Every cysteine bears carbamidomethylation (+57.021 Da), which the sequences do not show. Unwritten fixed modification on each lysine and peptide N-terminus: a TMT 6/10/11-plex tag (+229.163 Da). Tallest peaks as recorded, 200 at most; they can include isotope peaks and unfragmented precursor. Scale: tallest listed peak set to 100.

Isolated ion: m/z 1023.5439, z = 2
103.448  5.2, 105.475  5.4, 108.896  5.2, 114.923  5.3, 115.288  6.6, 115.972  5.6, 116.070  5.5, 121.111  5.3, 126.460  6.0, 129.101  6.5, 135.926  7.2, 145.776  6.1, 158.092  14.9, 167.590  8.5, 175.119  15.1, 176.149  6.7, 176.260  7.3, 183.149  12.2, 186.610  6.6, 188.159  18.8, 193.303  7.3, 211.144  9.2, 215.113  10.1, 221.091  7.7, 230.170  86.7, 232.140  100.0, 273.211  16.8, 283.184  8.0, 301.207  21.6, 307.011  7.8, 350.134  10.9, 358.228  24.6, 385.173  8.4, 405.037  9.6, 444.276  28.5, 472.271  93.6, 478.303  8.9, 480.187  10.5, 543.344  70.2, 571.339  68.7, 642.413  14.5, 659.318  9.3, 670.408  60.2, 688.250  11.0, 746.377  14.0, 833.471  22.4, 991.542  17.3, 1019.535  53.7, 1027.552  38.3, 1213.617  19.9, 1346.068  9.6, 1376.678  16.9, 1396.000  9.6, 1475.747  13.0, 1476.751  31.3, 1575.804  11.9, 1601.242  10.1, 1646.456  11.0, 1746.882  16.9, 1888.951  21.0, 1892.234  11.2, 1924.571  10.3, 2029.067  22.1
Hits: {"AGNVVYGEPIAAGLGTDGR": 0.99}
Formula: C86[13C]4H145N24[15N]O29
Precursor error: -0.6 ppm
Intensity explained: 70%
Species: Mus musculus
Precursor neutral mass: 2045.073 Da
Order taken from the database: G7-E8, P9-A11, A12-D17
Ions assigned:
  232.14 y2
  472.27 b3
  230.17 cleaved tag
  543.34 a4
  571.34 b4
  670.41 b5
  1019.54 b8
  1027.55 y11
  444.28 a3
  358.23 b2
  833.47 b6
  301.21 b1
  1213.62 y13
  991.54 a8
  1376.68 y14
  273.21 a1
  175.12 y1
  158.09 y1-NH3
  642.41 a5
  746.38 y8
  1475.75 y15
  183.15 internal PI-CO
  350.13 internal YGE
  215.11 y2-NH3
  211.14 internal PI
  221.09 internal YG

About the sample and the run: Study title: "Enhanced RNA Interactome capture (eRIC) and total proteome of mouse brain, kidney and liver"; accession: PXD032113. Sampled organism(s): Mus musculus. Ex vivo enhanced RNA interactome capture (eRIC) was used to define the RNA-bound proteomes of mouse brain, kidney and liver, comparing UV-crosslinked organ cryosections with non-crosslinked controls and with the total proteome input. Organ cryosections UV-crosslinked (254 nm) or not, lysed, poly(A) RNPs captured on LNA2.T beads and RNase-eluted; SP3 digestion, TMT10plex labelling, high-pH fractionation; nano-LC C18 on Orbitrap Fusion Lumos, positive DDA. The sample: strain: C57BL/6J; genotype: wild type. Digestion: trypsin. Spectra from Orbitrap Fusion Lumos.